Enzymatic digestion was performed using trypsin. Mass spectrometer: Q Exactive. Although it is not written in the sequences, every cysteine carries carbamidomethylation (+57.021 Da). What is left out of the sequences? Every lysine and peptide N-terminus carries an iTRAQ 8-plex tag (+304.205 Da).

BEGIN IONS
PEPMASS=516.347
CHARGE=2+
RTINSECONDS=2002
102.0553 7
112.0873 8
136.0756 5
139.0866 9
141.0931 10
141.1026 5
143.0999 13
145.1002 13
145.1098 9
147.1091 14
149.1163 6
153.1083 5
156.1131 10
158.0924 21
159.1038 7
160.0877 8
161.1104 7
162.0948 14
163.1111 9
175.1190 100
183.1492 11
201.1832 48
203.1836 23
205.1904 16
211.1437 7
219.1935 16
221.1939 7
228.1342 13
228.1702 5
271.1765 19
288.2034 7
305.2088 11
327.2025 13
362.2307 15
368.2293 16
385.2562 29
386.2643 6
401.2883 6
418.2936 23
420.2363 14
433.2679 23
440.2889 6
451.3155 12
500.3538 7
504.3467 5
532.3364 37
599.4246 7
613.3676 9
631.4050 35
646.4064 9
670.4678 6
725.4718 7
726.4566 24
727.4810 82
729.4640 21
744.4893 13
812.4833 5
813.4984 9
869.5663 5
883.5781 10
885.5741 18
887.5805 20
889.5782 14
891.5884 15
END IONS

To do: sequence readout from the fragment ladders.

The precursor, m/z 516.347 with charge state 2+, has neutral mass 1030.679 Da.

y series, C-terminal end first, starting from the mass of water plus a proton (19.018):
y1 175.1190: +156.1012 = R
y2 288.2034: +113.0844 = L/I
y3 401.2883: +113.0849 = L/I
y4 500.3538: +99.0655 = V
y5 599.4246: +99.0708 = V
y6 670.4678: +71.0432 = A
Taking the last y ion from MH+ leaves 361.22 = G with the terminal +304.21

b fragments, read from the N-terminus, starting with one proton (1.007):
b1 362.2307: +361.2234 = G with the terminal +304.21
b2 433.2679: +71.0372 = A
b3 532.3364: +99.0685 = V
b4 631.4050: +99.0686 = V
b5 744.4893: +113.0843 = L/I
From the end of the b ladder to the whole peptide (MH+, less water): 269.19 = possibly L/I + R

The peptide comes out as GAVVILR, calculated mass 1030.681 Da. Caveat: nothing in these steps tells L from I.

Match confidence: 0.99
Fragment ions: 112.0873 -> imm(R-NH3), 158.0924 -> y_1-NH3, 175.1190 -> y_1, 271.1765 -> y_2-NH3, 288.2034 -> y_2, 305.2088 -> tag ion, 362.2307 -> b_1, 401.2883 -> y_3, 433.2679 -> b_2, 500.3538 -> y_4, 504.3467 -> a_3, 532.3364 -> b_3, 599.4246 -> y_5, 631.4050 -> b_4, 670.4678 -> y_6, 744.4893 -> b_5